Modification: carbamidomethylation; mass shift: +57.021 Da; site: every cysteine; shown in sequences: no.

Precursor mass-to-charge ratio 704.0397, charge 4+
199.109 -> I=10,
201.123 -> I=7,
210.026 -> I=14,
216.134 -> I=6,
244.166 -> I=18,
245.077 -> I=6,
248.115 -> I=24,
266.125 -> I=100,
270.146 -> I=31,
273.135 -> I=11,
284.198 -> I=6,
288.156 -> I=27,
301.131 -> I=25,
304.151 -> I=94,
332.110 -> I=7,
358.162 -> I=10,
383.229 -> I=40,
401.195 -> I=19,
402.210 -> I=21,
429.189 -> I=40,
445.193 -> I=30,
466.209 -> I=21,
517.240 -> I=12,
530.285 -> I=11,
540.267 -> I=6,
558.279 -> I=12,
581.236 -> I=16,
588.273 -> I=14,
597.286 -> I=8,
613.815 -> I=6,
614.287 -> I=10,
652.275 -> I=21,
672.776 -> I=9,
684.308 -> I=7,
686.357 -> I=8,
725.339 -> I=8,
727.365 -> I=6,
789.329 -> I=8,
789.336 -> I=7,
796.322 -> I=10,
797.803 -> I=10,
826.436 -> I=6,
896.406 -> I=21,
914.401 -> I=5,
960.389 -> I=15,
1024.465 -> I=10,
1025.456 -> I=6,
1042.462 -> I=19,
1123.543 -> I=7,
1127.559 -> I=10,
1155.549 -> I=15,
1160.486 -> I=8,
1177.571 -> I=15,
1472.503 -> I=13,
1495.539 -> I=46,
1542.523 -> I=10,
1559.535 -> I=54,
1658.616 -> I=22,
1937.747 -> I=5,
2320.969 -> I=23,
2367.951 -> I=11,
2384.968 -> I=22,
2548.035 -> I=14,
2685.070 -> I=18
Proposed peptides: {"FERQHM(+15.99)DSSTSAASSSNYCNQMMK": 0.40, "FERQHMDSSTSAASSSNYCNQM(+15.99)MK": 0.10, "FERQHMDSSTSAASSSNYCNQMM(+15.99)K": 0.10}
Same sequence; the site is what is uncertain.
Neutral mass: 2812.130 Da
Fragment ions (top candidate): b7-CH4SO at 896.406 | b7 at 960.389

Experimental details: The sample under study is from Streptomyces rimosus subsp. rimosus. Experimental condition: material: cells. The protease here was trypsin. MS used: Q Exactive HF. Peaks come from MaxQuant's processed lists, in which most multiply charged fragments are given as 1+.